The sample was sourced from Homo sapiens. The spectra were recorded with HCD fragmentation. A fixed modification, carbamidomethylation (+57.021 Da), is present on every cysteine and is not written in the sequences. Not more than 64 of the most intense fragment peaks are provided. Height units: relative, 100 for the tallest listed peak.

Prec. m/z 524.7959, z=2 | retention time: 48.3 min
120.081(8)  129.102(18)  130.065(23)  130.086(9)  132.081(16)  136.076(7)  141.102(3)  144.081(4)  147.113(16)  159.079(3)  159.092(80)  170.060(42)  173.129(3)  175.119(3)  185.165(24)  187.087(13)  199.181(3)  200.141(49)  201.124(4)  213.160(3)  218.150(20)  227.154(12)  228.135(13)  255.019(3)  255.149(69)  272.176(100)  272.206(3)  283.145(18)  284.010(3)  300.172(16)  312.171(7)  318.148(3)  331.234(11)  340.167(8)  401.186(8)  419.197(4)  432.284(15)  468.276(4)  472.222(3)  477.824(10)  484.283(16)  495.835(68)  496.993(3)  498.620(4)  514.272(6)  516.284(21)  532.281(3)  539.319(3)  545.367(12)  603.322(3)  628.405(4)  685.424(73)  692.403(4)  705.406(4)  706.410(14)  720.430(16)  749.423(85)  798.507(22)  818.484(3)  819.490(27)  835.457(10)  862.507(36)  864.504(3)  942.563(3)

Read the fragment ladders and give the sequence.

Precursor m/z 524.7959 at 2+ works out to 1047.577 Da neutral mass.

From the C-terminus, the y series, with water plus one proton (19.018) as its origin:
y1 147.113: +128.095 = K
y2 218.150: +71.037 = A
y3 331.234: +113.084 = L/I
y4 432.284: +101.050 = T
y5 545.367: +113.083 = L/I
y6 692.403: +147.036 = M(+15.99)
y7 749.423: +57.020 = G
y8 862.507: +113.084 = L/I
Beyond the last y ion, up to the whole peptide (MH+): 186.08 = W

The matched peptide reads WLGM[Oxidation]ITLAK and has a calculated mass of 1047.579 Da. The masses do not tell L from I, so that choice is not read from the ladders.

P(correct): 0.99
Fragment assignments:
129.10 → y(1)-18
130.09 → y(1)-17
147.11 → y(1)
159.09 → Imm-W
200.14 → y(2)-18
201.12 → y(2)-17
218.15 → y(2)
272.18 → a(2)
300.17 → b(2)
318.15 → internal-LGM[Oxidation]
331.23 → y(3)
419.20 → internal-GM[Oxidation]IT
432.28 → y(4)
516.28 → precursor-17^2
545.37 → y(5)
628.41 → y(6)-64
685.42 → y(7)-64
692.40 → y(6)
749.42 → y(7)
798.51 → y(8)-64
862.51 → y(8)